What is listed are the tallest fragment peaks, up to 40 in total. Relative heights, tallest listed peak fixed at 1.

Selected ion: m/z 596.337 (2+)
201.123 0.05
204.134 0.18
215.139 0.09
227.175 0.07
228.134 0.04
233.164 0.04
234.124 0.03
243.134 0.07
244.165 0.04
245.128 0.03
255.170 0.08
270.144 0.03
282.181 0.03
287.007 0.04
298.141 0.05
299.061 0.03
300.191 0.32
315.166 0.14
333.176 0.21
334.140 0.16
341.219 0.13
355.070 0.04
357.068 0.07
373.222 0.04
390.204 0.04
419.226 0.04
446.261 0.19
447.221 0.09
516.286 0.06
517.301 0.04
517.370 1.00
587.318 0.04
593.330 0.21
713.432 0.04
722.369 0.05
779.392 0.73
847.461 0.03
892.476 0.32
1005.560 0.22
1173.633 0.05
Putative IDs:
- SVLIGEFLE(+57.02)K 35%
- SVLIGEFLEK(+57.02) 35%
Measured neutral mass: 1190.659 Da
Annotation under the best match:
201.123 0.05 "?"
204.134 0.18 "?"
215.139 0.09 "?"
227.175 0.07 "internal LI"
228.134 0.04 "?"
233.164 0.04 "?"
234.124 0.03 "?"
243.134 0.07 "?"
244.165 0.04 "?"
245.128 0.03 "?"
255.170 0.08 "?"
270.144 0.03 "?"
282.181 0.03 "b3-H2O"
287.007 0.04 "?"
298.141 0.05 "?"
299.061 0.03 "?"
300.191 0.32 "b3"
315.166 0.14 "y2-H2O"
333.176 0.21 "y2"
334.140 0.16 "internal GEF"
341.219 0.13 "?"
355.070 0.04 "?"
357.068 0.07 "?"
373.222 0.04 "?"
390.204 0.04 "internal EFL"
419.226 0.04 "?"
446.261 0.19 "y3"
447.221 0.09 "internal FLE(+57.02)"
516.286 0.06 "?"
517.301 0.04 "?"
517.370 1.00 "?"
587.318 0.04 "?"
593.330 0.21 "y4"
713.432 0.04 "?"
722.369 0.05 "y5"
779.392 0.73 "y6"
847.461 0.03 "?"
892.476 0.32 "y7"
1005.560 0.22 "y8"
1173.633 0.05 "?"

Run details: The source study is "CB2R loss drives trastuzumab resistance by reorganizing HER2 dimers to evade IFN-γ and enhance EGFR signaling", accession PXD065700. Sampled organism(s): Homo sapiens. Digest: trypsin. Spectra were acquired by HCD fragmentation; the instrument was Q Exactive.